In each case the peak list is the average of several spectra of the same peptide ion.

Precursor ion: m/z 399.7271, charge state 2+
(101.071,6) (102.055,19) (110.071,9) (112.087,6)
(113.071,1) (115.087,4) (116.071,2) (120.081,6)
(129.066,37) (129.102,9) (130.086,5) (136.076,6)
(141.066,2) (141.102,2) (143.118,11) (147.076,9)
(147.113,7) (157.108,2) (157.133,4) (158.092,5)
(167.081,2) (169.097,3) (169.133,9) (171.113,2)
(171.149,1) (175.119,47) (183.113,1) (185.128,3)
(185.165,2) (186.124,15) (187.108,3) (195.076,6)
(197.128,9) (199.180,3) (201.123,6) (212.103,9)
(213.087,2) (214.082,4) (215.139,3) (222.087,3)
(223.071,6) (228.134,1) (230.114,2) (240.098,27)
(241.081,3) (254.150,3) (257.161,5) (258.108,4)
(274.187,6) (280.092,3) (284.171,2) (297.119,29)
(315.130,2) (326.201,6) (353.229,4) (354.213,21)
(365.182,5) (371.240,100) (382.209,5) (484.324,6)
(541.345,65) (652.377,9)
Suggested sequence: EQGLPVR, probability 99%
Modified residues: none
Monoisotopic mass: 797.4396 Da
Explained intensity: 67%
Bond coverage: 5 of 6
Fragment annotation:
371.24: y3
541.35: y5
175.12: y1
297.12: b3-H2O
240.10: b2-H2O
354.21: y3-NH3
102.06: a1
143.12: int(GL-CO)
652.38: y6-NH3
197.13: int(PV)
169.13: int(PV-CO)
274.19: y2
112.09: imm(R-NH3)
101.07: imm(Q)
484.32: y4
257.16: y2-NH3
158.09: y1-NH3
353.23: y3-H2O
258.11: b2
241.08: b2-NH3
230.11: a2
171.11: int(GL)
315.13: b3
157.11: y1-H2O

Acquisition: Organism of origin: Escherichia coli. Note that fragmentation was by HCD.